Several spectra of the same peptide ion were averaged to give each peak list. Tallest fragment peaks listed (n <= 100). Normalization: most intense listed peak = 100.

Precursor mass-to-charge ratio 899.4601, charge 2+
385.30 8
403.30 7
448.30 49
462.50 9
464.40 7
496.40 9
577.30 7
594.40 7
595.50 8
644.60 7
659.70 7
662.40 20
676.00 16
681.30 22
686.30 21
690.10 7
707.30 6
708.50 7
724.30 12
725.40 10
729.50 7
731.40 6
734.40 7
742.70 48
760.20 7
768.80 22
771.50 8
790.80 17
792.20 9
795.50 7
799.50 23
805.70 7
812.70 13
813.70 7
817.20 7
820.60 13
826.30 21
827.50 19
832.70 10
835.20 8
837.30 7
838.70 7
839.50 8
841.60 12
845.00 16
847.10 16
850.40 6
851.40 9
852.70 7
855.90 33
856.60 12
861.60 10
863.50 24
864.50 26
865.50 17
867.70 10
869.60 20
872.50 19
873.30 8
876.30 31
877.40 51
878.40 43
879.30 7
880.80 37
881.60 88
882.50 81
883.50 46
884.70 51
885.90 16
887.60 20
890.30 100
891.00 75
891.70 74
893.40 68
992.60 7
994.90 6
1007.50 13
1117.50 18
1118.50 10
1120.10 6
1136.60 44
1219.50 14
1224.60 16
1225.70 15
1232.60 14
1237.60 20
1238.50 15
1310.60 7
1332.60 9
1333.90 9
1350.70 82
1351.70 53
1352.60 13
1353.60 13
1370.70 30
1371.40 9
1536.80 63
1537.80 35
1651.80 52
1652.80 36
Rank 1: SINLPRPDNETLWDK (confidence 99%)
PTMs: none; Elemental formula: C79H124N22O26; Matched intensity: 40%; Residues the ladder does not order: P5-R6, P7-D8
Explained peaks: 448.30 = y3+, 662.40 = y5+, 676.00 = b12++, 681.30 = b6+, 742.70 = y12++, 799.50 = y13++, 847.10 = y14-H2O++, 855.90 = y14++, 890.30 = parent-H2O++, 893.40 = b8+, 1007.50 = b9+, 1117.50 = y9+, 1118.50 = y9+ isotope, 1136.60 = b10+, 1237.60 = b11+, 1238.50 = b11+ isotope, 1350.70 = b12+, 1351.70 = b12+ isotope, 1370.70 = y11+, 1536.80 = b13+, 1537.80 = b13+ isotope, 1651.80 = b14+, 1652.80 = b14+ isotope

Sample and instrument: The sample comes from Rattus norvegicus. The fragments were produced by CID. Fragments were measured at unit resolution, so match them within 0.5 m/z.